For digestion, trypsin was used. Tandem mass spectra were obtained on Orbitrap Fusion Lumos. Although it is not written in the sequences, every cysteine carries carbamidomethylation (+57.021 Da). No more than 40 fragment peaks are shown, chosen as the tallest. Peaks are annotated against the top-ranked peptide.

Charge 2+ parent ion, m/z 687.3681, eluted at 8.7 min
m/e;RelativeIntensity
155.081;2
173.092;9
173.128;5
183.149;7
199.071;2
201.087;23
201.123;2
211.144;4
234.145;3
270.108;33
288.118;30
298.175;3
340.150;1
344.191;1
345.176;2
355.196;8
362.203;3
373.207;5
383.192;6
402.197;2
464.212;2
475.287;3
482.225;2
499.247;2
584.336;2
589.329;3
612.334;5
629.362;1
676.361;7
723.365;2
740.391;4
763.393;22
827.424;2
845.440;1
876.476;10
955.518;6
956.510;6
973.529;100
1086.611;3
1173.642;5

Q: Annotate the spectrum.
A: 173.09 (a2), 173.13 (int. SL-CO), 183.15 (int. LP-CO), 201.09 (b2), 201.12 (int. SL), 211.14 (int. LP), 234.15 (y2), 270.11 (b3-H2O), 288.12 (b3), 298.18 (int. SLP), 344.19 (y3-H2O), 345.18 (y3-NH3), 362.20 (y3), 383.19 (b4-H2O), 402.20 (int. LSSN), 475.29 (y4), 499.25 (int. PLSSN), 589.33 (y5), 612.33 (int. PLSSNL), 676.36 (y6), 763.39 (y7), 876.48 (y8), 955.52 (y9-H2O), 956.51 (y9-NH3), 973.53 (y9), 1086.61 (y10), 1173.64 (y11)

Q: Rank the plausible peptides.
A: AESLPLSSNLQSK (almost certain, 99%)

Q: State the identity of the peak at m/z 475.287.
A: m/z: 475.287 | Ion: y4 | Description: the last 4 residues (LQSK), charge 1+

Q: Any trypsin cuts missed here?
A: No missed sites.

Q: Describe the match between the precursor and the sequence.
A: Computed m/z 687.3672, giving +1.3 ppm error.